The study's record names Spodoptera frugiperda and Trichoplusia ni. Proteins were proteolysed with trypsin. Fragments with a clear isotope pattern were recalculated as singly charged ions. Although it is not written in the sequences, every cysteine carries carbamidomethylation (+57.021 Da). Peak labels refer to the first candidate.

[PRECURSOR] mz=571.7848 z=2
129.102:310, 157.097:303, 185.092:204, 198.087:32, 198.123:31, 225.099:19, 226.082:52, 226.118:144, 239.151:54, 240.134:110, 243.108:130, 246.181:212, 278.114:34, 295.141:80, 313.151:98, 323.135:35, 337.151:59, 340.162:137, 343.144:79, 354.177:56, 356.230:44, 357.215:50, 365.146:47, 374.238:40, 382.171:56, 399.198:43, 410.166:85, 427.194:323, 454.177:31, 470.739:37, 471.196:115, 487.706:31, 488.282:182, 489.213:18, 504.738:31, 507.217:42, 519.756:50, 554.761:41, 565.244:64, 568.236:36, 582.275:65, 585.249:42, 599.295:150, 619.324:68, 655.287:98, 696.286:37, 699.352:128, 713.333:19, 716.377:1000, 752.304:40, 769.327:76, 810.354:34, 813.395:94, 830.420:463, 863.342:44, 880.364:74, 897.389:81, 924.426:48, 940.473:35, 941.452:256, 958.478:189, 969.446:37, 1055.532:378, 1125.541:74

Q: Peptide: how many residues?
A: It contains 10 residues.

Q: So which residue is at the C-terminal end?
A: Valine, i.e. V.

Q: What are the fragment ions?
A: 246.181 (y2+) | 374.238 (y3+) | 488.282 (y4+) | 619.324 (y5+) | 716.377 (y6+) | 830.420 (y7+) | 958.478 (y8+) | 1055.532 (y9+) | 185.092 (b2+) | 313.151 (b3+) | 427.194 (b4+) | 655.287 (b6+) | 769.327 (b7+) | 897.389 (b8+) | 356.230 (y3-H2O+) | 357.215 (y3-NH3+) | 699.352 (y6-NH3+) | 813.395 (y7-NH3+) | 941.452 (y8-NH3+) | 519.756 (y9-NH3++) | 295.141 (b3-H2O+) | 410.166 (b4-NH3+) | 507.217 (b5-NH3+) | 752.304 (b7-NH3+) | 880.364 (b8-NH3+) | 157.097 (a2+) | 399.198 (a4+) | 198.123 (PQ-CO internal) | 226.118 (PQ internal) | 243.108 (QN internal) | 340.162 (PQN internal) | 343.144 (NPM internal) | 599.295 (PMNQK internal)

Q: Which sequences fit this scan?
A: SPQNPMNQKV - firm

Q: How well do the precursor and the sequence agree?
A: theoretical_mz=571.7848; error=0.0 ppm.

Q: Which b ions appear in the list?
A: b2, b3, b4, b6, b7 and b8.

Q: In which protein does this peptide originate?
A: Coiled-coil domain-containing protein 124 isoform X1 (LOC113496669, A0A7E5VU16, Trichoplusia ni), residues 203 to 212.

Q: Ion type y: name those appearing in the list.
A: y2, y3, y4, y5, y6, y7, y8 and y9.